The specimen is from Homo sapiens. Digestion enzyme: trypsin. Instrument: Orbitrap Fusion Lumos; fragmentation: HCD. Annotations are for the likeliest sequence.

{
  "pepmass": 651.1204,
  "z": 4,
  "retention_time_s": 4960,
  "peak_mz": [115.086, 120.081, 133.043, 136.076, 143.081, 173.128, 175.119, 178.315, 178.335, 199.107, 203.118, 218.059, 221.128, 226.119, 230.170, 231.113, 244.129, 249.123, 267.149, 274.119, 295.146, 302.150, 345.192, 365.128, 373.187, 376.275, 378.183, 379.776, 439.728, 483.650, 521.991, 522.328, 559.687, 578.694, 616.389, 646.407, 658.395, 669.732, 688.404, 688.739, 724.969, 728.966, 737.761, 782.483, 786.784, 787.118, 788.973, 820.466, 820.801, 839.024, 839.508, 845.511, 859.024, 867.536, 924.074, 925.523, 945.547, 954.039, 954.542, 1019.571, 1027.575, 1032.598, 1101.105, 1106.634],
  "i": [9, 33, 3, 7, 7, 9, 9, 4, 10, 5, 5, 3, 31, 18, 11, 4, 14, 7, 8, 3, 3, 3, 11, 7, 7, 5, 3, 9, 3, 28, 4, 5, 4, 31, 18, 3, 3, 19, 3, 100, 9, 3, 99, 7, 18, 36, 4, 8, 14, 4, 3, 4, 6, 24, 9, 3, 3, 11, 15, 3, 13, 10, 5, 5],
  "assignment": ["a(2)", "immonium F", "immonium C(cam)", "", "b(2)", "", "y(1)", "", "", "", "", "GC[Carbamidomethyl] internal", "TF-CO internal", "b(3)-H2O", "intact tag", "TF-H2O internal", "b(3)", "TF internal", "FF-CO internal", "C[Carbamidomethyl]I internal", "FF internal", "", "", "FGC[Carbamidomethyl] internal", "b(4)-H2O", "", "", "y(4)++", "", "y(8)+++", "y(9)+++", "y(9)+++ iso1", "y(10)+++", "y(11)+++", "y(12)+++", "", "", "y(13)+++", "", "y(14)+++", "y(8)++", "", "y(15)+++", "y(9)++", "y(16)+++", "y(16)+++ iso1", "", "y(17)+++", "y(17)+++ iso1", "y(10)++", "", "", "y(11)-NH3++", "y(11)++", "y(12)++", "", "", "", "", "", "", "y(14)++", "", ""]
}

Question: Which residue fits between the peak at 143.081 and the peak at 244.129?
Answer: Difference 101.048, in line with threonine (T) (residue mass 101.048).

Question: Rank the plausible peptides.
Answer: AATFFGC[Carbamidomethyl]IGIDK[TMT6plex]FGEILK[TMT6plex]R (0.99)

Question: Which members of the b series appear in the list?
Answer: b2 and b3.

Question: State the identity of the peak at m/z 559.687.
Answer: The peak at m/z 559.687 is y(10)+++: the last 10 residues (IDKFGEILKR), charge 3+.

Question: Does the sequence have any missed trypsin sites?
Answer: Yes, 2; the enzyme did not cut after K12 and K18.

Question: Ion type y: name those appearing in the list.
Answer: y1, y4, y8, y9, y10, y11, y12, y13, y14, y15, y16 and y17.